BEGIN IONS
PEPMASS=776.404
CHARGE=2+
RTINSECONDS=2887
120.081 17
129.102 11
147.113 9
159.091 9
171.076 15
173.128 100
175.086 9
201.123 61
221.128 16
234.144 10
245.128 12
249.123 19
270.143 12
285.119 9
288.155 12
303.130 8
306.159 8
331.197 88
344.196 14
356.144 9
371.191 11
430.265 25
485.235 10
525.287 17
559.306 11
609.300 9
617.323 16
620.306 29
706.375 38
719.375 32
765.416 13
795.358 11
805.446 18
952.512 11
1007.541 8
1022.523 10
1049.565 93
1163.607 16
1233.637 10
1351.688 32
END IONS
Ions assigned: 147.113 [y1]; 234.144 [y2]; 331.197 [y3]; 430.265 [y4]; 559.306 [y5]; 706.375 [y6]; 805.446 [y7]; 952.512 [y8]; 1049.565 [y9]; 525.287 [y9 2+]; 1163.607 [y10]; 1351.688 [y12]; 201.123 [b2]; 288.155 [b3]; 129.102 [y1-H2O]; 270.143 [b3-H2O]; 371.191 [b4-H2O]; 485.235 [b5-H2O]; 173.128 [a2]; 245.128 [PF internal]; 285.119 [STN-H2O internal]; 303.130 [STN internal]; 344.196 [PFV internal]; 620.306 [PFVFE internal]; 719.375 [PFVFEV internal]; 120.081 [immonium F]
Interpretation: TVSTNPFVFEVPSK (confidence 99%)
Formula: C72H110N16O22; Theoretical neutral mass: 1550.7981 Da; Matched intensity: 81%; Backbone bonds with an ion: 12 of 13; Species: Homo sapiens

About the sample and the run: Origin (species): Homo sapiens. Fragmentation used: HCD.